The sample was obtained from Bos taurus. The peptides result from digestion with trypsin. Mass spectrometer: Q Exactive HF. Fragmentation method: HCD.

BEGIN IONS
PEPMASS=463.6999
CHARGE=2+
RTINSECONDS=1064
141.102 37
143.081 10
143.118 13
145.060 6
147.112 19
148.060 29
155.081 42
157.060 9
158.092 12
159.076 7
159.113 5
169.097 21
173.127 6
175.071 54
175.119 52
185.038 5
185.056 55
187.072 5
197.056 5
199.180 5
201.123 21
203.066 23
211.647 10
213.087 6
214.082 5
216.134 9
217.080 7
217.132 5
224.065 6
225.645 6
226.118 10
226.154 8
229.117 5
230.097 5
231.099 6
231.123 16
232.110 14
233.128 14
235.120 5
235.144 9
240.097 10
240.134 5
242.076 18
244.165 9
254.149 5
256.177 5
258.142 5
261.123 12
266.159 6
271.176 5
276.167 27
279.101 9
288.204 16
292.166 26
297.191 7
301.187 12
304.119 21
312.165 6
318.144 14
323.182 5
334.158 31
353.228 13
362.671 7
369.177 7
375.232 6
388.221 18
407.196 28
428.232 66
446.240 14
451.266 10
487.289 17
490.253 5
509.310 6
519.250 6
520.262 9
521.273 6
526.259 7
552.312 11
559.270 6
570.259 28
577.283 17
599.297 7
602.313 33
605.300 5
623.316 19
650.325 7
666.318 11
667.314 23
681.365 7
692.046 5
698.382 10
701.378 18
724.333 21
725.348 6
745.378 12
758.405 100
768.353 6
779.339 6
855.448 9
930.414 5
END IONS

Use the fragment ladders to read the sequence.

The precursor at m/z 463.6999 with charge 2+ has a neutral mass of 925.385 Da.

Start at 19.018 (water plus a proton) and follow the y series from the C-terminus:
y1 148.060: +129.042 = E
y2 279.101: +131.041 = M
y3 407.196: +128.095 = K
y4 570.259: +163.063 = Y
y5 667.314: +97.055 = P
y6 724.333: +57.019 = G
From the final y ion to the whole peptide (MH+): 202.06 = a gap that fits A + M, or D + S (order open)

b series from the N-terminal end, starting value H+ (1.007):
b2 203.066: +202.059 = a gap that fits A + M, or D + S (order open)
b 779.339: +576.273 = residues not identified by this step
Gap from the last b ion to MH+ - H2O: 129.04 = E

These steps get as far as <202.059>GPYKME, leaving the gaps open.

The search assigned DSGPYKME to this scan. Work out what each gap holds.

DS accounts for the 202.059 gap (calc. 202.059).
Its calculated mass is 925.385 Da, and the precursor gives 925.385.

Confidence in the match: very strong, 99%
Annotation: 185.056 [b2-H2O] | 175.071 [a2] | 334.158 [y5++] | 148.060 [y1] | 570.259 [y4] | 407.196 [y3] | 667.314 [y5] | 203.066 [b2] | 724.333 [y6] | 242.076 [b3-H2O] | 446.240 [int(GPYK)] | 318.144 [int(GPY)] | 520.262 [int(PYKM)] | 279.101 [y2] | 362.671 [y6++] | 779.339 [b7]